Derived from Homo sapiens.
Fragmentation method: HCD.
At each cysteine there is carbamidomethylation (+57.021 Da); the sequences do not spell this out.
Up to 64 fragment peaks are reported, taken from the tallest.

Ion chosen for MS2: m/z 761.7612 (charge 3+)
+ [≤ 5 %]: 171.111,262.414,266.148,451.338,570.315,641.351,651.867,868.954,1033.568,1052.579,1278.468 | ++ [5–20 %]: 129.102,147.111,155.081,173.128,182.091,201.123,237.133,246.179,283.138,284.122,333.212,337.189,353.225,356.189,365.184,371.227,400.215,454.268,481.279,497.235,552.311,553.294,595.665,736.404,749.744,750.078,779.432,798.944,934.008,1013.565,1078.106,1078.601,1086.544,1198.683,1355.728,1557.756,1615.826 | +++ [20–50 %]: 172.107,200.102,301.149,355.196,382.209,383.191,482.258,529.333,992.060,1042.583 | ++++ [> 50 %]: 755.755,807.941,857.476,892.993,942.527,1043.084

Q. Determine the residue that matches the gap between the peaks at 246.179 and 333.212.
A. The observed gap, 87.033, agrees with the residue mass of serine (S), 87.032.

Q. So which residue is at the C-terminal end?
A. K = lysine.

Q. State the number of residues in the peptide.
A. A total of 24 residues.

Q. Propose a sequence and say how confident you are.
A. QATVVAVGSGSKGKGGEIQPVSVK
Confidence in the match: confident
Next best: none

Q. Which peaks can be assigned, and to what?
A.
147.111: y1
246.179: y2
333.212: y3
529.333: y5
1013.565: y10
1198.683: y12
779.432: y16++
807.941: y17++
857.476: y18++
892.993: y19++
942.527: y20++
992.060: y21++
1042.583: y22++
1078.106: y23++
200.102: b2
301.149: b3
400.215: b4
570.315: b6
129.102: y1-H2O
798.944: y17-H2O++
934.008: y20-NH3++
1033.568: y22-H2O++
182.091: b2-H2O
283.138: b3-H2O
284.122: b3-NH3
382.209: b4-H2O
383.191: b4-NH3
481.279: b5-H2O
482.258: b5-NH3
552.311: b6-H2O
553.294: b6-NH3
868.954: b19-H2O++
172.107: a2
755.755: parent-H2O+++
171.111: int(VA)
173.128: int(TV-CO)
201.123: int(TV)
371.227: int(ATVV)
1043.084: y22++ 13C
1078.601: y23++ 13C

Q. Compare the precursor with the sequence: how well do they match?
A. The calculated m/z comes out at 761.7604, for an error of +1.0 ppm.